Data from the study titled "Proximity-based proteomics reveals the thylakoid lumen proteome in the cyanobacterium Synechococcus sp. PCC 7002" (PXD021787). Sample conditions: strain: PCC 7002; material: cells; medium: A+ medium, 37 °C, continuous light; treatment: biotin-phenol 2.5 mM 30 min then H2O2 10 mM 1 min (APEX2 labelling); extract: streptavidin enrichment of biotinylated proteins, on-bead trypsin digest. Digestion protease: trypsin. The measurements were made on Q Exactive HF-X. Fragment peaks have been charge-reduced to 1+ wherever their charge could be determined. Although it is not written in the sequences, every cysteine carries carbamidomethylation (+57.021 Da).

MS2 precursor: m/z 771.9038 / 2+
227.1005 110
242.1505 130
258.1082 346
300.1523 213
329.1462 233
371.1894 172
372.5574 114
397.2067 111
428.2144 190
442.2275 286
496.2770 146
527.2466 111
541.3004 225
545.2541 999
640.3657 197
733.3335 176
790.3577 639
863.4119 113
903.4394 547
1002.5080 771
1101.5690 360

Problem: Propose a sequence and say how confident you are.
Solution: LGEAAVVLGSTPEDGK (99%)

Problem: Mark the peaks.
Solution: [(545.2541, "y5"), (1002.5080, "y10"), (790.3577, "y8"), (903.4394, "y9"), (1101.5690, "y11"), (258.1082, "internal GEA"), (442.2275, "b5"), (329.1462, "internal GEAA"), (541.3004, "b6"), (300.1523, "b3"), (640.3657, "b7"), (733.3335, "y7"), (371.1894, "b4"), (242.1505, "internal AAV"), (527.2466, "y5-H2O"), (227.1005, "internal PE")]

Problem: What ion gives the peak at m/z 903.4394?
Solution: It is y9 at m/z 903.4394: the last 9 residues (LGSTPEDGK), charge 1+.

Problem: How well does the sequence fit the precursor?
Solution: Expected m/z 771.9041; deviation -0.4 ppm.

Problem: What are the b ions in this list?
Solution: b3, b4, b5, b6 and b7.

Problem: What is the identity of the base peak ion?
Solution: The peak at m/z 545.2541 is assigned to y5, which represents the last 5 residues (PEDGK), charge 1+.